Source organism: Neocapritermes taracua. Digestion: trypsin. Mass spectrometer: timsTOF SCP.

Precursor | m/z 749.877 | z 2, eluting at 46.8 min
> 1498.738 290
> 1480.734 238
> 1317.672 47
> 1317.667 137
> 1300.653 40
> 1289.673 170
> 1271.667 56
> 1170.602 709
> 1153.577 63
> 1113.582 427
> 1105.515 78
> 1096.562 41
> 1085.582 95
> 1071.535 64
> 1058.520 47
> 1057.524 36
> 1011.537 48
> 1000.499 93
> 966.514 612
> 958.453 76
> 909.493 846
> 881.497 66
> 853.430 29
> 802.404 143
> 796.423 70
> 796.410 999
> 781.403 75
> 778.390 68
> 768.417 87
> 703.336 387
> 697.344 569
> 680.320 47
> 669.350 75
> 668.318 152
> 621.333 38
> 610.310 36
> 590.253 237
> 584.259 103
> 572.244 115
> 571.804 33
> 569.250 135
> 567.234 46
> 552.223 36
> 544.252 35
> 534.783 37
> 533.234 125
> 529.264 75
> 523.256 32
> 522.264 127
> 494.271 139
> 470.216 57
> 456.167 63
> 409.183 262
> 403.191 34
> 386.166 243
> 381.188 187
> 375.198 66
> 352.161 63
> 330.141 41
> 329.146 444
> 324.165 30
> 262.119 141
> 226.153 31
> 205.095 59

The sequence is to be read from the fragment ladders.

At charge 2+, a precursor m/z of 749.877 gives a neutral mass of 1497.739 Da.

Here is the y series, read from the C-terminus and starting from water plus a proton (19.018):
y2 329.146: +310.128 = a gap (could be F + Y, in either order)
y3 386.166: +57.020 = G
y4 533.234: +147.068 = F
y5 590.253: +57.019 = G
y6 703.336: +113.083 = L/I
y7 802.404: +99.068 = V
Gap between the last y ion and the whole peptide (MH+): 696.34 = a gap, not read here

Series: b; read from: N-terminus; start: a proton (1.007):
b2 226.153: +225.146 = a gap (could be K + P, in either order)
b4 470.216: +244.063 = a gap (could be D + E, in either order)
b5 584.259: +114.043 = N
b6 697.344: +113.085 = L/I
b7 796.410: +99.066 = V
b8 909.493: +113.083 = L/I
b9 966.514: +57.021 = G
b10 1113.582: +147.068 = F
b11 1170.602: +57.020 = G
b12 1317.672: +147.070 = F
Delta mass, final b ion to full peptide (MH+ minus water): 163.06 = Y

The steps fix [225.146 Da][244.063 Da]NLVLGFGFY, where a mass stands for residues that they leave open. L stands for leucine or isoleucine, which have the same mass.

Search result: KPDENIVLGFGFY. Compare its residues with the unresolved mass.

KP weighs 225.148, for the gap of 225.146.
DE weighs 244.070, for the gap of 244.063.
The whole peptide comes to 1497.750 Da, against 1497.739 measured.

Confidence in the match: 99%
Peak assignments:
int GF 205.095
b2+ 226.153
y2+ 329.146
int FGF 352.161
int LGFG 375.198
y3+ 386.166
int GFGF 409.183
int PDEN 456.167
b4+ 470.216
y4+ 533.234
b5-NH3+ 567.234
int PDENI 569.250
b5+ 584.259
y5+ 590.253
int PDENIV 668.318
a6+ 669.350
b6-NH3+ 680.320
b6+ 697.344
y6+ 703.336
a7+ 768.417
b7+ 796.410
y7+ 802.404
a8+ 881.497
b8+ 909.493
b9+ 966.514
a10+ 1085.582
b10-NH3+ 1096.562
b10+ 1113.582
b11-NH3+ 1153.577
b11+ 1170.602
a12+ 1289.673
b12-NH3+ 1300.653
b12+ 1317.672
precursor+ 1498.738